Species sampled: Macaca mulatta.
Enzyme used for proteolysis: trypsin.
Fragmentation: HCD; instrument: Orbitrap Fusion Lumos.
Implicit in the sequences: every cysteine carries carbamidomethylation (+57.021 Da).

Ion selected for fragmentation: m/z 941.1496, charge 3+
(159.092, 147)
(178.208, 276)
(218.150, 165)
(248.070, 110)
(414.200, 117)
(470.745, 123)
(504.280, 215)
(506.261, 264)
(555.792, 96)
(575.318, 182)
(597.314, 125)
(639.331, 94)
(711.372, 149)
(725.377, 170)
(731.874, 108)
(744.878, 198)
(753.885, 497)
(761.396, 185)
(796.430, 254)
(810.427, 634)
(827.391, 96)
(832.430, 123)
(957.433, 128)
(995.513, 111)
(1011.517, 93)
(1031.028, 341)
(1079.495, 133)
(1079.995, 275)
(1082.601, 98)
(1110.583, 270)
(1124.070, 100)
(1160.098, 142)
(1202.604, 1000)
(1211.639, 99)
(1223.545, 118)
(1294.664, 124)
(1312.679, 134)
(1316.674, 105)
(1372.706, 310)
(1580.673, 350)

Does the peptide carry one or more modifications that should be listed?
The answer is no.

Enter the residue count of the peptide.
The peptide has 26 residues.

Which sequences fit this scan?
GRQYQGHLAVTTHGLPCLAWASAQAK [99%]

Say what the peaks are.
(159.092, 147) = W immonium
(178.208, 276) = none
(218.150, 165) = y2
(248.070, 110) = none
(414.200, 117) = b7^2+
(470.745, 123) = b8^2+
(504.280, 215) = y5
(506.261, 264) = b9^2+
(555.792, 96) = b10^2+
(575.318, 182) = y6
(597.314, 125) = b11-H2O^2+
(639.331, 94) = none
(711.372, 149) = none
(725.377, 170) = b13^2+
(731.874, 108) = none
(744.878, 198) = b14-H2O^2+
(753.885, 497) = b14^2+
(761.396, 185) = y7
(796.430, 254) = none
(810.427, 634) = b15^2+
(827.391, 96) = b7
(832.430, 123) = y8
(957.433, 128) = none
(995.513, 111) = b18^2+
(1011.517, 93) = b9
(1031.028, 341) = b19^2+
(1079.495, 133) = none
(1079.995, 275) = none
(1082.601, 98) = none
(1110.583, 270) = b10
(1124.070, 100) = b20^2+
(1160.098, 142) = none
(1202.604, 1000) = y11
(1211.639, 99) = b11
(1223.545, 118) = none
(1294.664, 124) = b12-H2O
(1312.679, 134) = b12
(1316.674, 105) = none
(1372.706, 310) = y13
(1580.673, 350) = none

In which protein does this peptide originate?
Prothrombin (F2, A0A5F8AUQ8), residues 262 to 287 (not unique: other genes encoding it, 1).

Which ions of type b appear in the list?
b7, b8, b9, b10, b11, b12, b13, b14, b15, b18, b19 and b20.

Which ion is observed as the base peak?
The m/z 1202.604 peak is y11, meaning the last 11 residues (PCLAWASAQAK), charge 1+.

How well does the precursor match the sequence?
The m/z should be 941.1487 in theory, so the error is +1.0 ppm.